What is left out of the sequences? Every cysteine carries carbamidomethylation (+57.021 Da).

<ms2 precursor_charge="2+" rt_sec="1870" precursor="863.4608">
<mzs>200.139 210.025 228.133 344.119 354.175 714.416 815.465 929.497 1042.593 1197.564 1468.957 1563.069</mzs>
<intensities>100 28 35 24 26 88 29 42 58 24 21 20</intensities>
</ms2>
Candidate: NINNDLLNTPQQITK 90%
PTMs: none
Formula: C73H124N22O26
Calculated mass: 1724.9057 Da
Explained intensity: 81%
Bonds covered: 5 of 14
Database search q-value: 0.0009
Neutral mass: 1724.907 Da
Identified fragments:
- 714.42: y6
- 815.47: y7
- 929.50: y8
- 1042.59: y9
- 228.13: b2
- 200.14: a2
- 344.12: internal NND
- 354.18: internal PQQ

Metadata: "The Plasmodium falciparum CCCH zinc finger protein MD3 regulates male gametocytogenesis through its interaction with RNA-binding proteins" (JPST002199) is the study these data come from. Sample conditions: organism: Plasmodium falciparum. Enzyme: trypsin. Fragmented using HCD.